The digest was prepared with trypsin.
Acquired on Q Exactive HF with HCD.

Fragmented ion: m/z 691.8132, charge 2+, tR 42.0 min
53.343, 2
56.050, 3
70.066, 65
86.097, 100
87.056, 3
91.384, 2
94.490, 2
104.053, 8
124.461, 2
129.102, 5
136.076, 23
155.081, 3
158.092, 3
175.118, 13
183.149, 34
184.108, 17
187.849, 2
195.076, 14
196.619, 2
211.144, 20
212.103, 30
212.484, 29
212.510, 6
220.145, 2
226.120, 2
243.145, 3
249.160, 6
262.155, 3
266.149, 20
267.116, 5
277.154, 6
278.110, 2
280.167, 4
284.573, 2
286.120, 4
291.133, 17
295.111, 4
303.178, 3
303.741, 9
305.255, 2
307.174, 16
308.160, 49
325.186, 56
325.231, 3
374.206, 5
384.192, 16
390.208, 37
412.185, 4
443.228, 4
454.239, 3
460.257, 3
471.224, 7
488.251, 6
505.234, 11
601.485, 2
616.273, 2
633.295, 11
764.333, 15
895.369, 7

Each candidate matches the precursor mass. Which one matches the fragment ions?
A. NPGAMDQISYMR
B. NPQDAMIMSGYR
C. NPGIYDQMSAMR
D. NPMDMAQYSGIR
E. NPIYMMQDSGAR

E fits best. Tally of matched b and y ions: 2 for A, 2 for B, 2 for C, 2 for D and 10 for E.

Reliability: high
Fragment ions:
imm(P): 70.066
imm(L/I): 86.097
a1: 87.056
imm(M): 104.053
imm(Y): 136.076
y1-NH3: 158.092
y1: 175.118
int PI-CO: 183.149
a2: 184.108
b2-NH3: 195.076
int PI: 211.144
b2: 212.103
int IY-CO: 249.160
int YM-CO: 267.116
int IY: 277.154
int YM: 295.111
y3: 303.178
b3-H2O: 307.174
b3-NH3: 308.160
b3: 325.186
int PIY: 374.206
y4: 390.208
a4: 460.257
b4-NH3: 471.224
b4: 488.251
y5: 505.234
y6-NH3: 616.273
y6: 633.295
y7: 764.333
y8: 895.369